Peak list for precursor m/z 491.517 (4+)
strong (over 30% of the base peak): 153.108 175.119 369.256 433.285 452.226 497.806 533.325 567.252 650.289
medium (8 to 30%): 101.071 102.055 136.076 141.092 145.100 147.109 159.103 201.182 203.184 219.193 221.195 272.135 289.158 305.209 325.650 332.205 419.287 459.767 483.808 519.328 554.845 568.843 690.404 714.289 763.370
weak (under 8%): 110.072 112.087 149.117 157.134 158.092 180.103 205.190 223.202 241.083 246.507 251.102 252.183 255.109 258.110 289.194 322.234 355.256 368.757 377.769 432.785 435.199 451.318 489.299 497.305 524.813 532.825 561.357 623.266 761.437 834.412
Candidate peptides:
- [iTRAQ8plex]-K[iTRAQ8plex]QEAAIM[Oxidation]DYNR (confidence 99%)
Modifications: an iTRAQ 8-plex tag on the N-terminus, an iTRAQ 8-plex tag on K1 and oxidation on M7 | Elemental formula: C70[13C]14H139N23[15N]2O26S | Calculated mass: 1962.0454 Da | Explained intensity: 56% | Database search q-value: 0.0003 | Observed mass: 1962.039 Da
Fragment matches:
ion	m/z
b3^2	497.806
b1^2	369.256
b4^2	533.325
b2^2	433.285
y3	452.226
y4	567.252
y1	175.119
b5^2	568.843
y5	714.289
imm Y	136.076
imm E	102.055
imm Q	101.071
tag ion	305.209
y2-NH3	272.135
b7-NH3^2	690.404
y6-CH4SO	763.370
y2	289.158
y1-NH3	158.092
y3-NH3	435.199
imm R-NH3	112.087
b3-NH3^2	489.299
b4-NH3^2	524.813

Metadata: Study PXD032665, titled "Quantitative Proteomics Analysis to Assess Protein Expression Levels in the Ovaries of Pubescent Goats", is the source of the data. Material from Capra hircus was analysed. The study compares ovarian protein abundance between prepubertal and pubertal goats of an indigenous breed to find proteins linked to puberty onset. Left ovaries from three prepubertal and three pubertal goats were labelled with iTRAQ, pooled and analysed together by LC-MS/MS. Conditions of this sample: strain: Anhui white goat; material: ovary; itraq mix: prepubertal and pubertal ovaries. The protein sample was treated with trypsin for digestion. MS instrument: Q Exactive HF.